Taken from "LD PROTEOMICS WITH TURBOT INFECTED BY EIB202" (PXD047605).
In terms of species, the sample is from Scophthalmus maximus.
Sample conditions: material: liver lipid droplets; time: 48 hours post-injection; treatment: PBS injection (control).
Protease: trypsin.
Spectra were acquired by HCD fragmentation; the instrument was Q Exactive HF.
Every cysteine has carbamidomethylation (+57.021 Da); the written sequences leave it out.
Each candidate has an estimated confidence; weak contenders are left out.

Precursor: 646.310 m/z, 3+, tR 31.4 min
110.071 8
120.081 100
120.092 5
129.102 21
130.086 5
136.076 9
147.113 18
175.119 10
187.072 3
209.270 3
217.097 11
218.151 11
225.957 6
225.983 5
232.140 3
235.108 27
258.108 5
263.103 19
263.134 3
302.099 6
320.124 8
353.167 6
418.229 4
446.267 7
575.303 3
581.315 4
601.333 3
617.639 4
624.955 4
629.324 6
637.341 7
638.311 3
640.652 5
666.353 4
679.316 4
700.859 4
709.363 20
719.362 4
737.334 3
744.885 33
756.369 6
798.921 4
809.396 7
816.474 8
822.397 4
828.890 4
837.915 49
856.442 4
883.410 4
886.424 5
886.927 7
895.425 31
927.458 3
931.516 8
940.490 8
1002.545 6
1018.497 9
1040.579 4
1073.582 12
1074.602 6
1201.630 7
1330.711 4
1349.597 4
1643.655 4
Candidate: FDGEASEQAADKLEEVAK (0.99)
Modified residues: none | Chemical formula: C82H129N21O33 | Calculated monoisotopic mass: 1935.9062 Da | Explained intensity: 71% | Cleavages seen: 15 of 17 | Order taken from the database: K12-L13, E15-V16
Matched peaks: immonium F at 120.081, y1-H2O at 129.102, y1-NH3 at 130.086, y1 at 147.113, int GE at 187.072, y2 at 218.151, a2 at 235.108, int EQ at 258.108, b2 at 263.103, int DGE at 302.099, b3 at 320.124, y4 at 446.267, y5 at 575.303, y11^2 at 601.333, y13-NH3^2 at 700.859, y13^2 at 709.363, b14-H2O^2 at 737.334, y14^2 at 744.885, y15^2 at 809.396, y7 at 816.474, y16^2 at 837.915, y17-H2O^2 at 886.424, y17-NH3^2 at 886.927, y17^2 at 895.425, y8 at 931.516, y9 at 1002.545, y10 at 1073.582, y11 at 1201.630, y12 at 1330.711